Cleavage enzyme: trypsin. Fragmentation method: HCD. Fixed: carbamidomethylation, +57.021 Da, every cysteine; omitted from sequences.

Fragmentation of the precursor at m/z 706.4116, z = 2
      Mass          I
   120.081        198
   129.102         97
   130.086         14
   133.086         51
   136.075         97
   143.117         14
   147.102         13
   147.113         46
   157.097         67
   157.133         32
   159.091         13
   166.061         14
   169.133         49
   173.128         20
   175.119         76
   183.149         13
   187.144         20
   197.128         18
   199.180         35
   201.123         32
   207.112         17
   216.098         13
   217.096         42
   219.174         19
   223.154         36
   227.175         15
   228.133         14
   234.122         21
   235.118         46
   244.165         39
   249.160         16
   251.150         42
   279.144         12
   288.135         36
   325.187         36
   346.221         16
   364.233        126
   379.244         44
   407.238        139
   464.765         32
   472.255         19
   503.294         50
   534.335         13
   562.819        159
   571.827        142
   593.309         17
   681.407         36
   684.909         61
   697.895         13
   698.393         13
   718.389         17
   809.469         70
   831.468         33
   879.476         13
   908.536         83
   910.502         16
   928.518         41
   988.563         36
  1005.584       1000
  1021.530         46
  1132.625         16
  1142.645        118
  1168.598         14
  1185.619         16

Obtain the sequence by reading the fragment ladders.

Charge 2+ and m/z 706.4116 put the neutral mass of the precursor at 1410.809 Da.

The y series is read from the C-terminus and starts from water plus a proton (19.018):
y1 175.119: +156.101 = R
y? 534.335: +359.216 = an open gap
y? 681.407: +147.072 = F
y? 809.469: +128.062 = Q
y? 908.536: +99.067 = V
y? 1005.584: +97.048 = P
y? 1142.645: +137.061 = H
The whole peptide (MH+) lies 269.17 above the last y ion, matching a gap that could be L/I + R

b ions: N-terminus first, starting mass one proton (1.007):
b? 157.097: +156.090 = a gap that could be R, or G + V
b? 407.238: +250.141 = a gap that could be H + L/I

Joining the ladders at b 157.097 and y 1142.645: 113.08 = L/I

These steps get as far as <gap 156.090>LHPVQF<gap 359.216>R, leaving the gaps open. L = Leu or Ile.

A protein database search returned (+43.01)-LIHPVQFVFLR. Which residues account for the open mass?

156.090: (+43.01)-L, 156.090 by calculation
359.216: VFL, 359.221 by calculation
Calculated mass 1410.814 Da; observed 1410.809 Da.

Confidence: 0.99
Fragment ions:
120.08: immonium F
129.10: a1
157.10: b1
169.13: internal PV-CO
175.12: y1
197.13: internal PV
223.15: internal IH-CO
228.13: internal VQ
235.12: internal HP
251.15: internal IH
325.19: internal PVQ
379.24: a3
407.24: b3
472.26: internal PVQF
503.29: y8++
534.34: y4
562.82: b9++
571.83: y9++
681.41: y5
697.90: precursor-NH3++
698.39: precursor-NH3++ 13C
718.39: internal PVQFVF
809.47: y6
908.54: y7
988.56: y8-NH3
1005.58: y8
1142.65: y9